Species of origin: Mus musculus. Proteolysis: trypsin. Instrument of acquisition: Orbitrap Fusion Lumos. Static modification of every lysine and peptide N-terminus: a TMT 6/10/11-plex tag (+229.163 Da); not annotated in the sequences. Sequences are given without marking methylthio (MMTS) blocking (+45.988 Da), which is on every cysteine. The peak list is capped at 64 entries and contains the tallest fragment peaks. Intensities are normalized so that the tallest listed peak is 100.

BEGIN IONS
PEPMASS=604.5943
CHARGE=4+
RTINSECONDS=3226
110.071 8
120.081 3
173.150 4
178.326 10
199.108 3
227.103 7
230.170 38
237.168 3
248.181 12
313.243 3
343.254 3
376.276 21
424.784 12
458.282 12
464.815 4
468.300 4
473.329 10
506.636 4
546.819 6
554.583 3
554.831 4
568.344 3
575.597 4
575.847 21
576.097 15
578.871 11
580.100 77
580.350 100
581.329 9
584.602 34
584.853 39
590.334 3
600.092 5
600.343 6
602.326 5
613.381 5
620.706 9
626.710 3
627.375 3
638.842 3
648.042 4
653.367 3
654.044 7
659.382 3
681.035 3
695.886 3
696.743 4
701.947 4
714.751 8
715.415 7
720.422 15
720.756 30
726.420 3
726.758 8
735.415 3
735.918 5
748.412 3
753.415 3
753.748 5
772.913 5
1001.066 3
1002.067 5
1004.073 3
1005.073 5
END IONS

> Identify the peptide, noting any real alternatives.
LDIKLDS[Phospho]EDKDK
Estimated probability: 0.99

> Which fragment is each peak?
230.170 tag ion, 343.254 b1, 376.276 y1, 424.784 y3 2+, 458.282 b2, 464.815 b4 2+, 546.819 y5 2+, 578.871 b6 2+, 580.100 precursor-H3PO4 4+, 580.350 precursor-H3PO4 4+ iso1, 581.329 y6-H3PO4 2+, 600.092 precursor-H2O 4+, 600.343 precursor-NH3 4+, 613.381 b7-H3PO4 2+, 638.842 y7-H3PO4 2+, 653.367 y10 3+, 735.415 b9-H3PO4 2+, 735.918 b9-H3PO4 2+ iso1

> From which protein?
Elongation factor 2 (Eef2, P58252), residues 319 to 330.

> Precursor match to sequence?
m/z calculated: 604.5943. Resulting error: 0.0 ppm.

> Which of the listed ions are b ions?
b1, b2, b4 and b6.